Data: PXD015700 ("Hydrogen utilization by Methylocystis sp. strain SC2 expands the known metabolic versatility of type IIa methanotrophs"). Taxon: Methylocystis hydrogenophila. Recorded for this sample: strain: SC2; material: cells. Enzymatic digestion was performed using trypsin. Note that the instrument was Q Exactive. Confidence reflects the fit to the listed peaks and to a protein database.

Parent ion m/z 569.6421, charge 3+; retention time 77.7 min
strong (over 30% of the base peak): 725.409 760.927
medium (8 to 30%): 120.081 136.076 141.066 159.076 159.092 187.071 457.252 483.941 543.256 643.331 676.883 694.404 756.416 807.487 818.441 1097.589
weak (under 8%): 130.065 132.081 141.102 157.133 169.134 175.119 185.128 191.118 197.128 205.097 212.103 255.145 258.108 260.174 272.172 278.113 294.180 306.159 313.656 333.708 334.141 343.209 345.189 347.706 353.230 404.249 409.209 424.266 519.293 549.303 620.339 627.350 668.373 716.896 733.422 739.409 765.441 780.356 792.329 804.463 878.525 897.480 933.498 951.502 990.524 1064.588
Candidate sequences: {"ADAPVRPPFLWNAPR": "secure, 99%"}
Modified residues: none
Molecular formula: C80H119N23O19
Calculated monoisotopic mass: 1705.9053 Da
Error: -0.5 ppm
Backbone bonds with an ion: 12 of 14
Neutral mass: 1705.904 Da
Peak labels: immonium F = 120.081, a2 = 159.076, immonium W = 159.092, internal PV-CO = 169.134, y1 = 175.119, b2 = 187.071, internal PV = 197.128, y2-NH3 = 255.145, b3 = 258.108, y2 = 272.172, y5-NH3^2+ = 313.656, y3 = 343.209, b7-H2O^2+ = 345.189, internal PVR = 353.230, internal APVR = 424.266, y4 = 457.252, y12^3+ = 483.941, y9^2+ = 549.303, y10^2+ = 627.350, y5 = 643.331, y11-NH3^2+ = 668.373, y11^2+ = 676.883, internal PVRPPF = 694.404, y12-NH3^2+ = 716.896, y12^2+ = 725.409, y6 = 756.416, y13^2+ = 760.927, y14^2+ = 818.441, b9-H2O = 933.498, b9 = 951.502, b10 = 1064.588, y9 = 1097.589